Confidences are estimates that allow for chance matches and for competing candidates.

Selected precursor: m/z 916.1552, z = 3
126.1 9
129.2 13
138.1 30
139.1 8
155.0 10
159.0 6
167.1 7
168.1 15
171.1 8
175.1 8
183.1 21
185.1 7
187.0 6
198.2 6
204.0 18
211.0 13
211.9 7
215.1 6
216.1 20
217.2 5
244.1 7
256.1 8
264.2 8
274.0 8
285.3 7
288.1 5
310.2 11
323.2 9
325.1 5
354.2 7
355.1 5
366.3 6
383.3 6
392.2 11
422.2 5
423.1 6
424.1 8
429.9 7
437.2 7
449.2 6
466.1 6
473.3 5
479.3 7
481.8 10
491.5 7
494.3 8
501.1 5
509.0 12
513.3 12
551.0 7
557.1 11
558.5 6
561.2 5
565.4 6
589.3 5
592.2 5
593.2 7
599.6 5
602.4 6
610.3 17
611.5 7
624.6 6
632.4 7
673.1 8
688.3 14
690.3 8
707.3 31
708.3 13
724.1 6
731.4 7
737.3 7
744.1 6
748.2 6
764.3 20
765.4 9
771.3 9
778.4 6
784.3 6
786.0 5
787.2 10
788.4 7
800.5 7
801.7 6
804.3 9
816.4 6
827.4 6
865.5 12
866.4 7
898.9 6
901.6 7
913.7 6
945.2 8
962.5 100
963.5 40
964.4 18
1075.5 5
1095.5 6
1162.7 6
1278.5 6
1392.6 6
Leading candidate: SKS(ph)PPKVPIVIQDDSLPTGPPPQIR
Estimated probability: 90%
Next best: S(ph)KSPPKVPIVIQDDSLPTGPPPQIR (prob. 10%)
Localization is not certain.
Calculated monoisotopic mass: 2745.4466 Da | Taxon: Mus musculus | Precursor neutral mass: 2745.444 Da
Fragment ions, taking the likeliest candidate: y9 = 962.5, y9 isotope = 963.5, y6 = 707.3, b2 = 216.1, y7 = 764.3, y5 = 610.3, y6 isotope = 708.3, y4 = 513.3, y8 = 865.5, y9++ = 481.8, b7-NH3 or b15-H3PO4++ = 787.2, b7 = 804.3, y7 isotope = 765.4, y6-NH3 = 690.3, y1 = 175.1, b5-H3PO4 = 479.3, y8 isotope = 866.4, y5 isotope = 611.5, y13 = 1392.6, b14-H3PO4++ = 744.1, y11 = 1162.7, y10 = 1075.5, y2 = 288.1

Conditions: The sample was sourced from Mus musculus. Recorded for this sample: material: endothelial cells; extract: phosphopeptide enrichment, Fe-NTA. Instrument for these spectra: Orbitrap Fusion Lumos. Fragments were measured at unit resolution, so match them within 0.5 m/z.